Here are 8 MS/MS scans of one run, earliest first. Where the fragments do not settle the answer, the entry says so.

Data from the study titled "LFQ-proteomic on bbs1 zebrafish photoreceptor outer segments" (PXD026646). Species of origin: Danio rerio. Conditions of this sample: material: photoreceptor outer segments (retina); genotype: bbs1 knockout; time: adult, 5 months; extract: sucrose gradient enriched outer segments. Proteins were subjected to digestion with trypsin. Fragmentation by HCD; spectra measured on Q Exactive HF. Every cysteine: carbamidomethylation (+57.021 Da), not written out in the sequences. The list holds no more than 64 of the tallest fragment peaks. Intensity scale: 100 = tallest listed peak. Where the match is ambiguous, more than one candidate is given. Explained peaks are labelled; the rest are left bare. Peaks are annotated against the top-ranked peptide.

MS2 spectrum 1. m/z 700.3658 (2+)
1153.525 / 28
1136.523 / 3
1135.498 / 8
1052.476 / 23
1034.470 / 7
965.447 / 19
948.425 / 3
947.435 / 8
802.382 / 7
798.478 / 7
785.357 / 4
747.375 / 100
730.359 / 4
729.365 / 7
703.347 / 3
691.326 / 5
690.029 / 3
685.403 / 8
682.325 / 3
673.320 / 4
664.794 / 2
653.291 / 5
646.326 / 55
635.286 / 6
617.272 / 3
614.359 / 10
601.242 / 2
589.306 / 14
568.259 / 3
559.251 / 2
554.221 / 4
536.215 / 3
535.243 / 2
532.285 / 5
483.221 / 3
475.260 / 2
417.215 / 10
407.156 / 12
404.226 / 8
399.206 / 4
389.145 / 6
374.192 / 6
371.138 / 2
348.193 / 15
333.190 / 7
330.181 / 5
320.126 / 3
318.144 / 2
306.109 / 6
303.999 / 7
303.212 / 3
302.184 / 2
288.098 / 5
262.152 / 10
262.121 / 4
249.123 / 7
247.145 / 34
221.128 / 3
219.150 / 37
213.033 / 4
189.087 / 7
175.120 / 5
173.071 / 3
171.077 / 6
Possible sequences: unidentified
Measured neutral mass: 1398.717 Da

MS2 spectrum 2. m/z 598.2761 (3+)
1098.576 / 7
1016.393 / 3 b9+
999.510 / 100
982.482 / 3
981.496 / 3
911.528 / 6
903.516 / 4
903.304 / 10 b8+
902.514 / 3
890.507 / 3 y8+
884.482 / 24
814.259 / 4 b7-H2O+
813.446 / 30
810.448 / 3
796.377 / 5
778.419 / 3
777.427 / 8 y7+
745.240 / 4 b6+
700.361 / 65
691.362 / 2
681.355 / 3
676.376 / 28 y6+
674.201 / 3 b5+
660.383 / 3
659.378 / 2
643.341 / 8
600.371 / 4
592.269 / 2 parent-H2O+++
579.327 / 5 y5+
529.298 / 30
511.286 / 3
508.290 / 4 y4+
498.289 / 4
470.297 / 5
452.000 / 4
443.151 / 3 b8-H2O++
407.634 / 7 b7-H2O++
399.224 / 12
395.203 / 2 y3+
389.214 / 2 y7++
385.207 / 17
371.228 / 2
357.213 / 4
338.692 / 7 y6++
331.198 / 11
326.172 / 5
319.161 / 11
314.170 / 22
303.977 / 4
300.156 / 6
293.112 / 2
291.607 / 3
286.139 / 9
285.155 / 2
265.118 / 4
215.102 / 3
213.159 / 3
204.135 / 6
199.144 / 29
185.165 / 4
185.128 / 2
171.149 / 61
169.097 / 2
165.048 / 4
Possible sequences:
* HN(deam)NCM(ox)ASALTPAIYGR - 50%
* HNN(deam)CM(ox)ASALTPAIYGR - 35%
These differ only in where the modification sits.
Source protein: Creatine kinase S-type, mitochondrial isoform X2 (ckmt2b, A0AC58JL81); Protein positions: 55-70; Measured neutral mass: 1791.806 Da

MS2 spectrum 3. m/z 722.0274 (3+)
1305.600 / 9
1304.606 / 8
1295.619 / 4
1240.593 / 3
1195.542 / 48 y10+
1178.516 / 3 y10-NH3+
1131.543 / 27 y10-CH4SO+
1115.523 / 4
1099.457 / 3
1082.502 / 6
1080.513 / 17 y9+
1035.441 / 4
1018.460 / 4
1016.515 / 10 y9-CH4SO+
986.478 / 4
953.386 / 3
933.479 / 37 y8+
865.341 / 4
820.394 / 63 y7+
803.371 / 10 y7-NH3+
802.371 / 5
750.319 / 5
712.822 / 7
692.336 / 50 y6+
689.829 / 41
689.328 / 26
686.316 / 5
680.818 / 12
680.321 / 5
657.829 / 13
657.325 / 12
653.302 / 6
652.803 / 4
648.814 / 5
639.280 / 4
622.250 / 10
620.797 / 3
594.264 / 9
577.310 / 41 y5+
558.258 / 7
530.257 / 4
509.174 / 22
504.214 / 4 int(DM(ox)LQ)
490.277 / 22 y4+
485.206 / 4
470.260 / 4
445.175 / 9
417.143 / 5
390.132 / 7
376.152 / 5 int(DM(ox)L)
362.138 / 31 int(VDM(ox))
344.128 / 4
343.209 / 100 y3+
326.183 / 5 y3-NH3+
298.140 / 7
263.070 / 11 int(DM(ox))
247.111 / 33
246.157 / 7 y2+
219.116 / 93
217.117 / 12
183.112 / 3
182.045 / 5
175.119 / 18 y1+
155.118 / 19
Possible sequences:
* HTELKKMVDM(ox)LQDSFPAR picked at isotope +2 - 90%
Modified residues: oxidation on M10; Molecular formula: C93H152N26O29S2; Theoretical neutral mass: 2161.0660 Da; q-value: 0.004; Source protein: Cellular retinaldehyde-binding protein a (rlbp1a, Q6PC74); Protein positions: 216-233; Measured neutral mass: 2163.060 Da (M+2 peak)

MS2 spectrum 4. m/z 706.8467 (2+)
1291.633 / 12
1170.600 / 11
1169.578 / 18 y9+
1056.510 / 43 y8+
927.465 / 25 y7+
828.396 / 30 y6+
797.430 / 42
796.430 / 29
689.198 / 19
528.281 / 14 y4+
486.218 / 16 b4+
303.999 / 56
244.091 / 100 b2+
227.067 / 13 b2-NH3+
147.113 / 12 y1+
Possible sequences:
* DQIEVYHAFYK - 99%
Modified residues: none; Molecular formula: C67H93N15O19; Theoretical neutral mass: 1411.6772 Da; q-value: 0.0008; Source protein: thioredoxin-disulfide reductase (NADPH) (txnrd2.2, A0AB13A3F5); Protein positions: 415-425; Measured neutral mass: 1411.679 Da

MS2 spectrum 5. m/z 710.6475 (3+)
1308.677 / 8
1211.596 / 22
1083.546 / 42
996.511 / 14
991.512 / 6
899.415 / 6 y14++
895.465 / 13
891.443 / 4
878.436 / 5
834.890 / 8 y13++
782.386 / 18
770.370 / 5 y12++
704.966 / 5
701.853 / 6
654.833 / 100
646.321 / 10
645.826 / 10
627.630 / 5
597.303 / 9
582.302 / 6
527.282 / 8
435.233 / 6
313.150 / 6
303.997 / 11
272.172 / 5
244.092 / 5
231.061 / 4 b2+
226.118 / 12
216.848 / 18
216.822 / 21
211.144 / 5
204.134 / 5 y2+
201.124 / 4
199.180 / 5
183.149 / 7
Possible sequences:
* DDTEENHLRDYFDQFGK picked at isotope +1 - 90%
Modified residues: none; Molecular formula: C92H129N25O34; Theoretical neutral mass: 2127.9134 Da; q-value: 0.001; Source protein: Heterogeneous nuclear ribonucleoprotein A1 (hnrnpa1b, Q803K3); Protein positions: 133-149; Measured neutral mass: 2128.921 Da (M+1 peak)

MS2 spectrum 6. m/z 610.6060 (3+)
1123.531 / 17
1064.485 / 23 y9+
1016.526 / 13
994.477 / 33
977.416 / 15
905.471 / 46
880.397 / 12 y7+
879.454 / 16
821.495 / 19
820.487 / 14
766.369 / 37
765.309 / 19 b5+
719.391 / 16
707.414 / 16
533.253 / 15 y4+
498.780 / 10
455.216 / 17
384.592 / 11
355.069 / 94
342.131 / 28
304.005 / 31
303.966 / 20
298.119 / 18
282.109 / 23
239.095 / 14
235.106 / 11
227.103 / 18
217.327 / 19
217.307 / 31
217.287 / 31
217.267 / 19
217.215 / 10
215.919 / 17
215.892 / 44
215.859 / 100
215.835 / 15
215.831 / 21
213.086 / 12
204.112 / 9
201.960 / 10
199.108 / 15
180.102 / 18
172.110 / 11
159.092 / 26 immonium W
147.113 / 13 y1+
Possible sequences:
* HM(ox)FWFPSEAFQEEK picked at isotope +1 - 35%
Measured neutral mass: 1828.796 Da (M+1 peak)

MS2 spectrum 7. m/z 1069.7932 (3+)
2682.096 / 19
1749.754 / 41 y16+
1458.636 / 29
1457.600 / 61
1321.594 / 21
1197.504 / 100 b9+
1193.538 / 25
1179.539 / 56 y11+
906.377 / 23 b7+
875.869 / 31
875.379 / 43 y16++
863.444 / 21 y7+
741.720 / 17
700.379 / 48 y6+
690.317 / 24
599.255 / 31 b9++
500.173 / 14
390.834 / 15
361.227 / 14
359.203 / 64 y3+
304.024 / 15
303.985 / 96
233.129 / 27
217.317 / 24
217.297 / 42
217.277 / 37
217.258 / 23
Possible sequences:
* YNMRPEDYQPYPDDGWGSGDYPMLPSR picked at isotope +1 - 90%
Modified residues: none; Molecular formula: C142H196N36O46S2; Theoretical neutral mass: 3205.3546 Da; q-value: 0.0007; Source protein: NADH dehydrogenase [ubiquinone] 1 beta subcomplex subunit 8, mitochondrial (ndufb8, Q6P5L5); Protein positions: 57-83; Measured neutral mass: 3206.358 Da (M+1 peak)

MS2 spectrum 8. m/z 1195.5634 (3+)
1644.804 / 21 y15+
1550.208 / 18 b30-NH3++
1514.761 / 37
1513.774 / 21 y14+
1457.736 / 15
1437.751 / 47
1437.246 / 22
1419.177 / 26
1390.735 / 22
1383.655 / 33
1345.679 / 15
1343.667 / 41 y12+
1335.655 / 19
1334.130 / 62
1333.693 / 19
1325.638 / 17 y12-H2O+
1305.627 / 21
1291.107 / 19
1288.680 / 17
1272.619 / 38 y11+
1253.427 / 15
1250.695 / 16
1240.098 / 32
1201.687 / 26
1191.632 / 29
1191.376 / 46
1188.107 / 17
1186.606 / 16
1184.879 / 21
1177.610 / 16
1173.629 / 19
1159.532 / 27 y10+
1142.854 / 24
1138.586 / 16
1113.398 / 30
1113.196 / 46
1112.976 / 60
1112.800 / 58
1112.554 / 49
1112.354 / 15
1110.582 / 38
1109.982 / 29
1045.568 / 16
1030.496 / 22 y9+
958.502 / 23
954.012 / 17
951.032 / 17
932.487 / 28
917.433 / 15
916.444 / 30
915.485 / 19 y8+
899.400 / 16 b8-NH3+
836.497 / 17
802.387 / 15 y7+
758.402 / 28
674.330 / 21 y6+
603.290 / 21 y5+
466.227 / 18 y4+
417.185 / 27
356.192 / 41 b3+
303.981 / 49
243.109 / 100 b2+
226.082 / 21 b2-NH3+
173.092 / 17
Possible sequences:
* NQLQDM(ox)AVSTGGTVFGDEAMGLALEDIQAHDFGK picked at isotope +3 - 85%
Modified residues: oxidation on M6; Molecular formula: C152H237N41O55S2; Theoretical neutral mass: 3580.6450 Da; Source protein: 60 kDa heat shock protein, mitochondrial (hspd1, Q803B0); Protein positions: 311-344; Measured neutral mass: 3583.668 Da (M+3 peak)